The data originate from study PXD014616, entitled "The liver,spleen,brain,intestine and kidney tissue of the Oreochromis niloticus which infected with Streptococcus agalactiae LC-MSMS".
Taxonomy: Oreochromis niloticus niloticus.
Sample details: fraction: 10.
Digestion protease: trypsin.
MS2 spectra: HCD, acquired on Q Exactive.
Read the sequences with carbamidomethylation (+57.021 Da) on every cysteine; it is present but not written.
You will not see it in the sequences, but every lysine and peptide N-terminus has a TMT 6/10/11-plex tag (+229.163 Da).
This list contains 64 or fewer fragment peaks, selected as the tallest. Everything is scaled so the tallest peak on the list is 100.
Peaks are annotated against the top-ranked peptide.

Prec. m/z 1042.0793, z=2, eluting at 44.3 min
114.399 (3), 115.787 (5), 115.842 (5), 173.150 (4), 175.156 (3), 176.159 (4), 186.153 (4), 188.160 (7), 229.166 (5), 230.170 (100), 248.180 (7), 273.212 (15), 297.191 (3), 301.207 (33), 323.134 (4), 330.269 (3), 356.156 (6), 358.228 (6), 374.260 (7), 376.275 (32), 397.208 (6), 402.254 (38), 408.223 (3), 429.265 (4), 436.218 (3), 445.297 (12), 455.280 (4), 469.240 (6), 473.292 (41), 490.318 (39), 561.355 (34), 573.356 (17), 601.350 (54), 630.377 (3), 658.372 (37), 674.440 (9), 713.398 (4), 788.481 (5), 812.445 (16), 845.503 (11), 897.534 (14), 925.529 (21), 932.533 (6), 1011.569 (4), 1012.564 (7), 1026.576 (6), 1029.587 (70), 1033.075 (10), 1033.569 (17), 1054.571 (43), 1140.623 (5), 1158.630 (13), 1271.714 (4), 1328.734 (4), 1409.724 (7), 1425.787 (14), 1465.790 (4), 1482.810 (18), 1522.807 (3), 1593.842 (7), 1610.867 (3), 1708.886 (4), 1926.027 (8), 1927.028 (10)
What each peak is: 376.275 -> y1 +K, 490.318 -> y2 +N, 561.355 -> y3 +A, 674.440 -> y4 +I, 788.481 -> y5 +N, 845.503 -> y6 +G, 932.533 -> y7 +S, 1029.587 -> y8 +P, 1158.630 -> y9 +E, 1271.714 -> y10 +L, 1328.734 -> y11 +G, 1425.787 -> y12 +P, 713.398 -> y12^2, 1482.810 -> y13 +G, 1610.867 -> y14 +Q, 301.207 -> b1 +A, 402.254 -> b2 +T, 473.292 -> b3 +A, 601.350 -> b4 +Q, 658.372 -> b5 +G, 812.445 -> b7 +PG, 925.529 -> b8 +L, 1054.571 -> b9 +E, 1409.724 -> b13, 1522.807 -> b14 +I, 1593.842 -> b15 +A, 1011.569 -> y8-H2O, 1012.564 -> y8-NH3, 1140.623 -> y9-H2O, 1465.790 -> y13-NH3, 455.280 -> b3-H2O, 273.212 -> a1, 374.260 -> a2, 445.297 -> a3, 573.356 -> a4, 630.377 -> a5, 897.534 -> a8, 1026.576 -> a9, 1033.075 -> parent-H2O^2, 1033.569 -> parent-NH3^2, 356.156 -> int PSGN, 397.208 -> int PGLE, 469.240 -> int PSGNI, 230.170 -> tag ion
Sequences that fit:
  ATAQGPGLEPSGNIANK, 99%
Formula: C84[13C]8H153N23[15N]2O29
Calculated mass: 2082.1475 Da
Bond coverage: 16 of 16
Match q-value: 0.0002
Source protein: Filamin A (flna, I3KN85)
Residues: 384-400
Organism: Oreochromis niloticus